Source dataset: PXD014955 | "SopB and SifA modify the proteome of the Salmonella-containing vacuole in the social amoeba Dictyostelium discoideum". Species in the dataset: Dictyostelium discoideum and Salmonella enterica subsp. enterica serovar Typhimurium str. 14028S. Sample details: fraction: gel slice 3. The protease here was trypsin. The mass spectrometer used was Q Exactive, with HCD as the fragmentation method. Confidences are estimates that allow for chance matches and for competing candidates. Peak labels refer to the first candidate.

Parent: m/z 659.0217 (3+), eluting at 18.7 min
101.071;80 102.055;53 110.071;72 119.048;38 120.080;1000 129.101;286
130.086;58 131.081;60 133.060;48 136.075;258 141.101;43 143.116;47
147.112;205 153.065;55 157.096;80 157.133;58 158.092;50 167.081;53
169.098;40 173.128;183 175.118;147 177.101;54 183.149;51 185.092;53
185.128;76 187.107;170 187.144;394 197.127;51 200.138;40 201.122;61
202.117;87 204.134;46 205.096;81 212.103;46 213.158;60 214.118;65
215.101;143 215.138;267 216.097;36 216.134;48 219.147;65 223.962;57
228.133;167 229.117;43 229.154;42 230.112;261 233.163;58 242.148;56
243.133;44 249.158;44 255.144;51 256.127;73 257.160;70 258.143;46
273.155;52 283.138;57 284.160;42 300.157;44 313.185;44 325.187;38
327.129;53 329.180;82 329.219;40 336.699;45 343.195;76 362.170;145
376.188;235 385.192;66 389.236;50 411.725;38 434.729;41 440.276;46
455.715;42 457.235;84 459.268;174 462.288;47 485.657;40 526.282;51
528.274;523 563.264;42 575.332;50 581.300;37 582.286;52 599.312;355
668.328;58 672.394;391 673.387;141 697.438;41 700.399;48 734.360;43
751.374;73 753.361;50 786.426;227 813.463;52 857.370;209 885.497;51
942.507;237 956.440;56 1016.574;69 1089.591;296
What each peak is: imm(E) 102.06, imm(F) 120.08, y1-H2O 129.10, y1-NH3 130.09, a1 131.08, y1 147.11, a2 202.12, b2-H2O 212.10, b2 230.11, y2-H2O 258.14, int PSV 284.16, b3-H2O 325.19, y6^2 336.70, b3 343.20, y3 389.24, b4 457.24, int PSVLE 526.28, b5 528.27, y5 575.33, b6-H2O 581.30, b6-NH3 582.29, b6 599.31, b7-H2O 668.33, y6 672.39, y7 786.43, y8 885.50, y9 942.51, y10 1089.59
Suggested sequence: (cam)-TALNAASTVFGVNPSVLEK [75%]
Observed mass: 1974.043 Da